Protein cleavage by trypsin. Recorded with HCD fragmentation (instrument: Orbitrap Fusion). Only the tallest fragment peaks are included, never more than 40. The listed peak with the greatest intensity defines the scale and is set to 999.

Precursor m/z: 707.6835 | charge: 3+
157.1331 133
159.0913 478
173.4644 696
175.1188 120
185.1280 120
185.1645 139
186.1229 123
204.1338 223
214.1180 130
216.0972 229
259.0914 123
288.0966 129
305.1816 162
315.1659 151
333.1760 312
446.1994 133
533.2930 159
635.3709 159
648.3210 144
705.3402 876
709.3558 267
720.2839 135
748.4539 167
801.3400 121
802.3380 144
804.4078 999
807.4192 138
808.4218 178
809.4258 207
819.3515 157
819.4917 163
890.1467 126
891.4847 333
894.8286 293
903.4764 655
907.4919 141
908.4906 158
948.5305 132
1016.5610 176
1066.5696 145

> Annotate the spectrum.
186.1229 y2-H2O, 204.1338 y2, 214.1180 NV internal, 216.0972 SQ internal, 259.0914 b2, 315.1659 y3-H2O, 333.1760 y3, 533.2930 y5, 648.3210 y6, 705.3402 y7, 720.2839 b6, 801.3400 b7-H2O, 804.4078 y8, 819.3515 b7, 903.4764 y9, 1016.5610 y10

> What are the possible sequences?
EEAFENVASQLVVGDTVEGK
Est. probability: 99%
Not ruled out: nothing close